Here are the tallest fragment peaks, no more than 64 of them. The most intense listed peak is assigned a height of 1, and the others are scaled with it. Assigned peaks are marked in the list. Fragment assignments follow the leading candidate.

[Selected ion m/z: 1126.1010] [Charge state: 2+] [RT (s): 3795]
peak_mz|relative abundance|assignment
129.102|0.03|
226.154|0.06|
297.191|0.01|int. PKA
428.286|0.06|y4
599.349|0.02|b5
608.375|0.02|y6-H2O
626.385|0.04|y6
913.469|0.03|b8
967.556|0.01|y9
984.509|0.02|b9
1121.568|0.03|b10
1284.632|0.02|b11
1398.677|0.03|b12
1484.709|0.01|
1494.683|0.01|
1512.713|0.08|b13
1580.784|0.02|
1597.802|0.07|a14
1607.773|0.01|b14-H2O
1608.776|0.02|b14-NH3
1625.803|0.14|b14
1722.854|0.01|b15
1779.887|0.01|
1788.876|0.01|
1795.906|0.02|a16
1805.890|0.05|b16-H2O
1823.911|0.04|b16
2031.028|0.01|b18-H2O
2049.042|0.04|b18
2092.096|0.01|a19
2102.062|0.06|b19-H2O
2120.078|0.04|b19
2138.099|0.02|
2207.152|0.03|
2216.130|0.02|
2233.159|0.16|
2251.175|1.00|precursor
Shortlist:
1. RSLLEGQEAHYNNLPTPKAI - 0.99
Formula: C99H159N29O31; Calculated mass: 2250.1757 Da; Error: +5.2 ppm; Matched intensity: 83%; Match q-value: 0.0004; Protein: Keratin, type I cytoskeletal 19 (Krt19, P19001); Species: Mus musculus; Measured neutral mass: 2250.187 Da; Order taken from the database: R1-E5, G6-E8, P17-K18

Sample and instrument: Biological source: Mus musculus. Undigested sample; no protease applied. Which instrument? Q Exactive.